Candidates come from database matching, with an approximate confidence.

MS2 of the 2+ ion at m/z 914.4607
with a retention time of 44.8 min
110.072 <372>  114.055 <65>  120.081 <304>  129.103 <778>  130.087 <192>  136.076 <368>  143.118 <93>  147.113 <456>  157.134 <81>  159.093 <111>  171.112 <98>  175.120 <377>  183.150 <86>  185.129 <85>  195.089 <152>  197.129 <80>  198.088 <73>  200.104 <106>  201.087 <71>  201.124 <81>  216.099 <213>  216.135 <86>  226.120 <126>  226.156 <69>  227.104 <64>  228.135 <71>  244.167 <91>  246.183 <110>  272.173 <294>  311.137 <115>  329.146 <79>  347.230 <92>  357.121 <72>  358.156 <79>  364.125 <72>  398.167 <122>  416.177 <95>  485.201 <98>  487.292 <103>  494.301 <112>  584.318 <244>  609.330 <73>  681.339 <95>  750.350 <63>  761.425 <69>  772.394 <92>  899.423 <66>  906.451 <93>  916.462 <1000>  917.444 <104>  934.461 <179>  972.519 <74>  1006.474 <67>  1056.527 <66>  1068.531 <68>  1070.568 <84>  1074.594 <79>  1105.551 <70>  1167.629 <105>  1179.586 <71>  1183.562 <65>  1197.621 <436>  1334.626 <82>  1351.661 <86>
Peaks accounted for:
129.103: y1-H2O
147.113: y1
1197.621: y10
136.076: immonium Y
120.081: immonium F
130.087: y1-NH3
398.167: b4-H2O
311.137: b3-H2O
494.301: y4
246.183: y2
485.201: b5-H2O
416.177: b4
772.394: y6
347.230: y3
1334.626: b12
329.146: b3
972.519: y8
609.330: y5
201.087: b2
1056.527: b10
114.055: b1
Proposed peptide: [+42.0106]-ASQSSKPQSIYDFTVK
How sure: 0.99
Intensity explained: 40%
Cleavages seen: 12 of 15
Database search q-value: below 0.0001
Residues whose order the peaks leave open: S5-K6, P7-Q8, S9-I10

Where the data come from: Enzyme used for proteolysis: trypsin. Fragmentation by HCD.